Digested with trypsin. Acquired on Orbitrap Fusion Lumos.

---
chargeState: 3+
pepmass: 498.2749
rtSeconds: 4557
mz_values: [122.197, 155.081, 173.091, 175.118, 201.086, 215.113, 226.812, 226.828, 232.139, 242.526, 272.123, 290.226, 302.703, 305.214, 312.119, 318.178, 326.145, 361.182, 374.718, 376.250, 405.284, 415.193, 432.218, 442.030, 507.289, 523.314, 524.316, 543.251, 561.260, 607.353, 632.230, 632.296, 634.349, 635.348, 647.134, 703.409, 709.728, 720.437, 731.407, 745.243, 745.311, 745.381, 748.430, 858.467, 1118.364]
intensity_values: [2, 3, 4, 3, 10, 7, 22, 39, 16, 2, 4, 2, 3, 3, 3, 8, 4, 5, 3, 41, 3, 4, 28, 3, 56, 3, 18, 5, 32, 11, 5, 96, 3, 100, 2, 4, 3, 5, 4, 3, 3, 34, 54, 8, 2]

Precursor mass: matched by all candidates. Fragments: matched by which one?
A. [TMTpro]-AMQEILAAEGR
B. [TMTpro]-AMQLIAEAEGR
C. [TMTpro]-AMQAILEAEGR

B ([TMTpro]-AMQLIAEAEGR). The counts of b and y ions that match are 8 for A, 12 for B and 9 for C.

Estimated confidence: 0.99
Annotated peaks:
175.118,y1+
232.139,y2+
361.182,y3+
432.218,y4+
561.260,y5+
632.296,y6+
745.381,y7+
858.467,y8+
376.250,b1+
507.289,b2+
635.348,b3+
748.430,b4+
215.113,y2-NH3+
415.193,y4-NH3+
543.251,y5-H2O+
731.407,b4-NH3+
607.353,a3+
720.437,a4+
173.091,internal-AE-CO
201.086,internal-AE
272.123,internal-AEA
305.214,tag ion